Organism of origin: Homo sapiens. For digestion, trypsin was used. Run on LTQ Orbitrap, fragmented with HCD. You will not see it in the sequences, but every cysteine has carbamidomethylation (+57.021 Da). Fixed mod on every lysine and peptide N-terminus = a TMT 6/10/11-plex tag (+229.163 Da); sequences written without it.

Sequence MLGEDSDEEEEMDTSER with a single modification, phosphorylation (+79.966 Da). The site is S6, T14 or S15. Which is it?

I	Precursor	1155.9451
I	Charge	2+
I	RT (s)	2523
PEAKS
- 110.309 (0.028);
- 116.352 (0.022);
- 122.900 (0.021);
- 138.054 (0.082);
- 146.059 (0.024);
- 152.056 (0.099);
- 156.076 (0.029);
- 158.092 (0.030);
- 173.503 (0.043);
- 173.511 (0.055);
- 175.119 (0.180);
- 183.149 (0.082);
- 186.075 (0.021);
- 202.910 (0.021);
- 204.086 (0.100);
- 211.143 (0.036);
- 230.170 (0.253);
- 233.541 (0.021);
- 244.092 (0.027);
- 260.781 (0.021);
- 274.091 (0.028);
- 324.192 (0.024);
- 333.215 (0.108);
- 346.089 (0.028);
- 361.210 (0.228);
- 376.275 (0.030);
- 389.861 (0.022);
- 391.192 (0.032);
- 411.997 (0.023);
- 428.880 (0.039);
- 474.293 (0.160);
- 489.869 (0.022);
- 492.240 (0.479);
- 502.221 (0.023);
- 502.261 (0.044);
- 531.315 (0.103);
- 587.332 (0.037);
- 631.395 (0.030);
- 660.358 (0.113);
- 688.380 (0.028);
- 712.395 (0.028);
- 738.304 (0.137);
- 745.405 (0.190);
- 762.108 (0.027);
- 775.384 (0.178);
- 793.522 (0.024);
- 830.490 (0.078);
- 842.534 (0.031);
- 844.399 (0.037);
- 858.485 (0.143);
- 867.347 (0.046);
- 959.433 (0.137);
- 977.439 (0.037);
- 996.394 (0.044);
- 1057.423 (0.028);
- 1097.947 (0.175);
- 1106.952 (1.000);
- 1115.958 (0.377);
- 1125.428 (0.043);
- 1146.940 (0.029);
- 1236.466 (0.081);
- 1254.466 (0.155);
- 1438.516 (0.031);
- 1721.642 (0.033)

site: S6 | peptide: MLGEDS(ph)DEEEEMDTSER. y4 at 492.240, y6 at 738.304 and y10 at 1254.466 will fit S6 but will not fit T14. The signal assigned to y4 at 492.240, y6 at 738.304 and y10 at 1254.466 is compatible with S6 and not with S15.

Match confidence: 0.99
Ion assignments: [(175.119, "y1 +R"), (391.192, "y3 +SE"), (492.240, "y4 +T"), (738.304, "y6 +MD"), (867.347, "y7 +E"), (996.394, "y8 +E"), (1125.428, "y9 +E"), (1254.466, "y10 +E"), (361.210, "b1 +M"), (474.293, "b2 +L"), (531.315, "b3 +G"), (660.358, "b4 +E"), (775.384, "b5 +D"), (158.092, "y1-NH3"), (1236.466, "y10-H2O"), (1438.516, "y12-H3PO4"), (844.399, "b6-H3PO4"), (959.433, "b7-H3PO4"), (333.215, "a1"), (1106.952, "parent-H3PO4 2+"), (1146.940, "parent-H2O 2+"), (230.170, "intact tag")]